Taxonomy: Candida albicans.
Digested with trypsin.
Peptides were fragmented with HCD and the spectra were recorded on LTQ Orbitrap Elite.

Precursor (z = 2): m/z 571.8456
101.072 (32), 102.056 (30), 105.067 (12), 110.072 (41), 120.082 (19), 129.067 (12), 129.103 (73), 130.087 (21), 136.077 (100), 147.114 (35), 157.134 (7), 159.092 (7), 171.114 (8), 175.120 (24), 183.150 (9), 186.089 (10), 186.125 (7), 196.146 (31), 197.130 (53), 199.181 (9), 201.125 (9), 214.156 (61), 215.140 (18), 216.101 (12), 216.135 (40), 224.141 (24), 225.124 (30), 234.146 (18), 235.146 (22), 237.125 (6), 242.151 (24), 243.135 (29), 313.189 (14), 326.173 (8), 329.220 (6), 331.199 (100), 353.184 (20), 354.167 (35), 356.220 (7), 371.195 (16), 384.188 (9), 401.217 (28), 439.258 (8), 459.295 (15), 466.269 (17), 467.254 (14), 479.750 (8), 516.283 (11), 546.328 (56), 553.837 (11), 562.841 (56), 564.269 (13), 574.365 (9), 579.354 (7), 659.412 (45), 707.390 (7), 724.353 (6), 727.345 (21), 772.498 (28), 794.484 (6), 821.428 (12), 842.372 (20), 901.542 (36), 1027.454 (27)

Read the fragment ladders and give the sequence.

Converting the precursor at m/z 571.8456 (2+) to neutral mass gives 1141.677 Da.

y ladder from the C-terminus, baseline water + proton = 19.018:
y1 147.114: +128.096 = K
y2 234.146: +87.032 = S
y3 331.199: +97.053 = P
y4 459.295: +128.096 = K
y5 546.328: +87.033 = S
y6 659.412: +113.084 = L/I
y7 772.498: +113.086 = L/I
y8 901.542: +129.044 = E
From: last y ion; to: whole peptide (MH+); difference: 241.14 = a mass that would fit L/I + Q

The b-ion series, read from the N-terminus, with a start of 1.007 (one proton):
b2 242.151: +241.144 = a mass that would fit L/I + Q
b3 371.195: +129.044 = E

These steps get as far as [gap 241.144]ELLSKPSK, leaving the gaps open. L stands for leucine or isoleucine, which have the same mass.

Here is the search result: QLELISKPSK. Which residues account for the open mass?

Gap 241.144 -> QL (241.143)
Its calculated mass is 1141.671 Da, and the precursor gives 1141.677.

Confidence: high, 99%
Ions assigned: 101.072: a1, 102.056: E immonium, 129.103: y1-H2O, 130.087: y1-NH3, 147.114: y1, 201.125: int(IS), 214.156: a2, 215.140: int(LE-CO), 216.135: y2-H2O, 224.141: b2-H2O, 225.124: b2-NH3, 234.146: y2, 242.151: b2, 243.135: int(LE), 313.189: y3-H2O, 329.220: int(ISK), 331.199: y3, 353.184: b3-H2O, 354.167: b3-NH3, 356.220: int(LEL), 371.195: b3, 459.295: y4, 466.269: b4-H2O, 467.254: b4-NH3, 546.328: y5, 562.841: precursor-H2O 2+, 579.354: b5-H2O, 659.412: y6, 772.498: y7, 794.484: b7-H2O, 901.542: y8
Probable co-eluting peptide: IGQDYYPER [z=2] - 171.114: b2, 175.120: y1, 401.217: y3, 727.345: y5, 842.372: y6, 1027.454: y8